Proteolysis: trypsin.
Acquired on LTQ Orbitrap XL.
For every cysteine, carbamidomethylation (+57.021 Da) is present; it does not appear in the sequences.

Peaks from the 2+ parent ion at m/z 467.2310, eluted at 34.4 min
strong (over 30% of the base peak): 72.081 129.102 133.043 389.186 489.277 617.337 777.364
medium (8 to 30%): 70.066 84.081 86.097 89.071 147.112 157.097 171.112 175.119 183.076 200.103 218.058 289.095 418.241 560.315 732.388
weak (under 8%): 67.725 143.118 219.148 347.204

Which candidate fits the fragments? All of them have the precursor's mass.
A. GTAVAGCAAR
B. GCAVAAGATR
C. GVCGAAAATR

Answer: C

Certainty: 99%
Peaks accounted for: [(175.12, "y1"), (347.20, "y3"), (418.24, "y4"), (489.28, "y5"), (560.32, "y6"), (617.34, "y7"), (777.36, "y8"), (389.19, "y8^2"), (157.10, "b2"), (129.10, "a2"), (200.10, "internal-GAA"), (218.06, "internal-CG"), (289.10, "internal-CGA"), (72.08, "imm. V"), (133.04, "imm. C(cam)")]